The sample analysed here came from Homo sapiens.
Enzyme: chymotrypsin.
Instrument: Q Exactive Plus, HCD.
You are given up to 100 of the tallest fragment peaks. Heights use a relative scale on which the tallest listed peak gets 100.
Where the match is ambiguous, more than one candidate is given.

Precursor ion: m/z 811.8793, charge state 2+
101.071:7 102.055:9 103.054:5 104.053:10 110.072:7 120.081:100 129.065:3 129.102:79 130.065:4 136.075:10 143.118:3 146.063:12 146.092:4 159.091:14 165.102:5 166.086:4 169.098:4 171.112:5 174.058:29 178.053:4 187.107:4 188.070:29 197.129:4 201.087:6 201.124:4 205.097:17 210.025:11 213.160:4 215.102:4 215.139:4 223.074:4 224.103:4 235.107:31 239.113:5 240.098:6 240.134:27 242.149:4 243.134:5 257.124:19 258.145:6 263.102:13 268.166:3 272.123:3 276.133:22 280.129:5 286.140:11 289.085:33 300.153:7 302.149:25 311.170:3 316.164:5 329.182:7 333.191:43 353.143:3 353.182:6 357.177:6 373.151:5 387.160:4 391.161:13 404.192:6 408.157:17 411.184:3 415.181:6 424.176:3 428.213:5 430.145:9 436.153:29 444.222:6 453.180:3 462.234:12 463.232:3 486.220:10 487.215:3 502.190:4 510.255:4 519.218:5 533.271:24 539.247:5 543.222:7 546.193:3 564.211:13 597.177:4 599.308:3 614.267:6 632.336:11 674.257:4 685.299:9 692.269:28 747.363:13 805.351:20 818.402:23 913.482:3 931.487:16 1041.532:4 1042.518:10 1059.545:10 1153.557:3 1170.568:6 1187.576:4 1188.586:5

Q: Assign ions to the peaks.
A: [(205.10, "y1 +W"), (333.19, "y2 +K"), (462.23, "y3 +E"), (533.27, "y4 +A"), (632.34, "y5 +V"), (747.36, "y6 +D"), (818.40, "y7 +A"), (931.49, "y8 +L"), (1059.55, "y9 +Q"), (174.06, "b1 +(+42.01)-M"), (289.09, "b2 +D"), (436.15, "b3 +F"), (564.21, "b4 +Q"), (692.27, "b5 +Q"), (805.35, "b6 +L"), (316.16, "y2-NH3"), (444.22, "y3-H2O"), (913.48, "y8-H2O"), (1041.53, "y9-H2O"), (1042.52, "y9-NH3"), (1170.57, "y10-NH3"), (674.26, "b5-H2O"), (146.06, "a1"), (408.16, "a3"), (143.12, "internal VA-CO"), (171.11, "internal VA"), (187.11, "internal DV-CO"), (201.09, "internal AE"), (215.10, "internal DV"), (235.11, "internal DF-CO"), (240.13, "internal EK-H2O"), (242.15, "internal QL"), (257.12, "internal QQ"), (258.15, "internal EK"), (263.10, "internal DF"), (276.13, "internal FQ"), (286.14, "internal ADV"), (300.15, "internal LAD"), (311.17, "internal AEK-H2O"), (329.18, "internal AEK"), (357.18, "internal ADVA"), (391.16, "internal DFQ"), (404.19, "internal FQQ"), (415.18, "internal DVAE"), (428.21, "internal QLAD"), (519.22, "internal DFQQ"), (101.07, "imm Q"), (102.06, "imm E"), (104.05, "imm M"), (120.08, "imm F"), (159.09, "imm W")]

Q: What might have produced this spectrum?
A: (+42.01)-MDFQQLADVAEKW (confidence 99%)

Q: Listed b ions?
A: b1, b2, b3, b4, b5 and b6.